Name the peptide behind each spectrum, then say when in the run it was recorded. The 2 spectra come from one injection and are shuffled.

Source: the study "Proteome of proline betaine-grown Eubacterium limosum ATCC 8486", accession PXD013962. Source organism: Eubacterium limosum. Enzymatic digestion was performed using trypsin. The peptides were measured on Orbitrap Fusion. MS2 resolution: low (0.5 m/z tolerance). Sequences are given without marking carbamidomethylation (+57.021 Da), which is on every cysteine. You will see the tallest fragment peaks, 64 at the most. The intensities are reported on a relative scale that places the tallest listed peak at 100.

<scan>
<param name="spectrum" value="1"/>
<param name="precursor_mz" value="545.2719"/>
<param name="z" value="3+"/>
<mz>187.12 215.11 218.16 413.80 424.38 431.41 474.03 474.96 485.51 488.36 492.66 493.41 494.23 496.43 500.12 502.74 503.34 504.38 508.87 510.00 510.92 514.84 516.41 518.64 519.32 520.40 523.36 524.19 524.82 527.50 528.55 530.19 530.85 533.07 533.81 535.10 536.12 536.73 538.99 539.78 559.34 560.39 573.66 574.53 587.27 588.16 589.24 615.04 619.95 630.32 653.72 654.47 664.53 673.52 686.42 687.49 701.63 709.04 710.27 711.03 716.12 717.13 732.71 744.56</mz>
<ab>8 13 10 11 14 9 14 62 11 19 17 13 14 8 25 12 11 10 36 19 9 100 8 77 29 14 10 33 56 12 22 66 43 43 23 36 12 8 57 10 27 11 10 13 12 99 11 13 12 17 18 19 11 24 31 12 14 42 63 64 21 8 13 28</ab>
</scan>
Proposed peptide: DVICVVTGCAAQAAAK - 99%
What each peak is:
187.12,a2
215.11,b2
218.16,y2
424.38,y9^2
474.96,y10^2
488.36,y5 or b4
502.74,b9^2
524.19,y11^2
559.34,y6
560.39,y6 13C
573.66,y12^2 or b11^2
587.27,b5
630.32,y7
673.52,b13^2
686.42,b6
687.49,b6 13C
709.04,b14^2
710.27,y14^2
744.56,b15^2
Elution time: 29.2 minutes

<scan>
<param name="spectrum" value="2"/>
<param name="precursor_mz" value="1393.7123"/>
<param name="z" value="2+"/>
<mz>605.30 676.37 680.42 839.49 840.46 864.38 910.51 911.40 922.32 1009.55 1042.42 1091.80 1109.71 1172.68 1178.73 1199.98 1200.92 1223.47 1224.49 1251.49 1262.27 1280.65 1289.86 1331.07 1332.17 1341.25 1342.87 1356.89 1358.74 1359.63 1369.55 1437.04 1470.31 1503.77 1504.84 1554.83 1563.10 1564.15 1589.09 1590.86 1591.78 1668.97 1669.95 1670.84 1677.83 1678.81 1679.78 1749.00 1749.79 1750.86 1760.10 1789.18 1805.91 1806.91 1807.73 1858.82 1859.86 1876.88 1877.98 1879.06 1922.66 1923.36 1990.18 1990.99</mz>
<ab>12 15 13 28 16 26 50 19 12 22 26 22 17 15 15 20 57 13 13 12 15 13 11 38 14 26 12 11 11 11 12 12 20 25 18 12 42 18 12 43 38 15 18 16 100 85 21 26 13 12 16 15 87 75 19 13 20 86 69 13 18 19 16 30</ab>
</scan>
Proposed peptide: VSVTPISLIAGASSDTDYVAYAETLDK - 90%
What each peak is:
605.30,y5
676.37,y6
839.49,y7
840.46,y7 13C
910.51,y8
911.40,y8 13C
1009.55,y9
1091.80,b12-H2O
1109.71,b12
1172.68,y10
1178.73,b13-H2O
1200.92,y23^2
1503.77,y13
1504.84,y13 13C
1590.86,y14
1591.78,y14 13C
1677.83,y15
1678.81,y15 13C
1749.00,y16
1805.91,y17
1806.91,y17 13C
1859.86,y18-NH3
1876.88,y18
1877.98,y18 13C
Elution time: 39.5 minutes